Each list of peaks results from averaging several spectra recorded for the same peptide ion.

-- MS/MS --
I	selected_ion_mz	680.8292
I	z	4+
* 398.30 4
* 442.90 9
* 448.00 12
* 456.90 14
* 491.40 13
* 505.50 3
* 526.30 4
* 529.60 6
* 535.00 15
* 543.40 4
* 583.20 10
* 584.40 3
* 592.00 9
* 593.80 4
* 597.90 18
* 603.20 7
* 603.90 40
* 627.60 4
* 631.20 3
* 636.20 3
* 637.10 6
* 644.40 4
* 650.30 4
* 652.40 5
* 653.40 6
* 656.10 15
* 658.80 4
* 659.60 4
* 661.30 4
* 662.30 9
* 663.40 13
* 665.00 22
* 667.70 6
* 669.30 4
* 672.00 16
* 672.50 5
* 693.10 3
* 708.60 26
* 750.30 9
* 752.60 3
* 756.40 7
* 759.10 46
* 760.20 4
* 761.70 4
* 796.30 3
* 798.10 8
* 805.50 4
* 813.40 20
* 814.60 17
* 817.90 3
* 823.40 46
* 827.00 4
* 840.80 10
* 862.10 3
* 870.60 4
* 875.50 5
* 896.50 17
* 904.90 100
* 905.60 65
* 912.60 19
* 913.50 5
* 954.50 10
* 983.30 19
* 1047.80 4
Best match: NSKPVTEGVYETSFLSNPDHSFHK
Match probability: 0.99
Molecular formula: C121H178N32O40
Monoisotopic mass: 2719.2878 Da
Bond coverage: 12 of 23
Residues the ladder does not order: N1-S2, P4-V5, T6-E7, F14-L15, N17-K24
Peak annotations: b9(2+) (456.90), y8(2+) (491.40), b5 (526.30), y9(2+) (535.00), y15(3+) (603.90), b12(2+) (653.40), y11(2+) (665.00), y12(2+) (708.60), b7 (756.40), y13(2+) (759.10), y21(3+) (798.10), b8 (813.40), y14(2+) (823.40), b15(2+) (827.00), y22(3+) (840.80), b16(2+) (870.60), y15(2+) (904.90), b9 (912.60), b9 13C (913.50), y16(2+) (954.50), y17(2+) (983.30)

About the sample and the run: Source species: Rattus norvegicus. Ion dissociation was performed by CID. MS2 resolution: low (0.5 m/z tolerance).